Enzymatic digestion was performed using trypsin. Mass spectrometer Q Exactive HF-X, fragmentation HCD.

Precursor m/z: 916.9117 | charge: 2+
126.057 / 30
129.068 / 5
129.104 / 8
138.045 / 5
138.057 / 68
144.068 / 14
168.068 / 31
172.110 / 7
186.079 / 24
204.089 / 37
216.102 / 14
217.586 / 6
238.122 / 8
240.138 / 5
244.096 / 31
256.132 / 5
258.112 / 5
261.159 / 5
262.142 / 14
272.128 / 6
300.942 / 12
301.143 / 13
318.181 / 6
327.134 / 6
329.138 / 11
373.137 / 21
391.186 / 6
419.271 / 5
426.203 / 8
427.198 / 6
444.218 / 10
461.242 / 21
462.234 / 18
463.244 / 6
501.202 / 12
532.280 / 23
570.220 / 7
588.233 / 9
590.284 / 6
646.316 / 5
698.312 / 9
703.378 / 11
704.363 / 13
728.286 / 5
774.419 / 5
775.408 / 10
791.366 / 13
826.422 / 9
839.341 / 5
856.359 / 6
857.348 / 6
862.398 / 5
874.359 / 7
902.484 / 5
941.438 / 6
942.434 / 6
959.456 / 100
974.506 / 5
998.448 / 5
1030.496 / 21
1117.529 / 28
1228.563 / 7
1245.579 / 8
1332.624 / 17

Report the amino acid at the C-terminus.
Aspartate [D].

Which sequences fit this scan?
NEEQSQSAPASNQAEKD (99%)

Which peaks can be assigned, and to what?
- y2, 262.142
- y3, 391.186
- y5, 590.284
- y7, 791.366
- y8, 862.398
- y9, 959.456
- y10, 1030.496
- y11, 1117.529
- y12, 1245.579
- y13, 1332.624
- b2, 244.096
- b3, 373.137
- b4, 501.202
- b5, 588.233
- b8, 874.359
- y4-H2O, 444.218
- y9-H2O, 941.438
- y9-NH3, 942.434
- y12-NH3, 1228.563
- b5-H2O, 570.220
- b8-H2O, 856.359
- b8-NH3, 857.348
- a2, 216.102
- int SAP-H2O, 238.122
- int APA, 240.138
- int SAP, 256.132
- int EQ, 258.112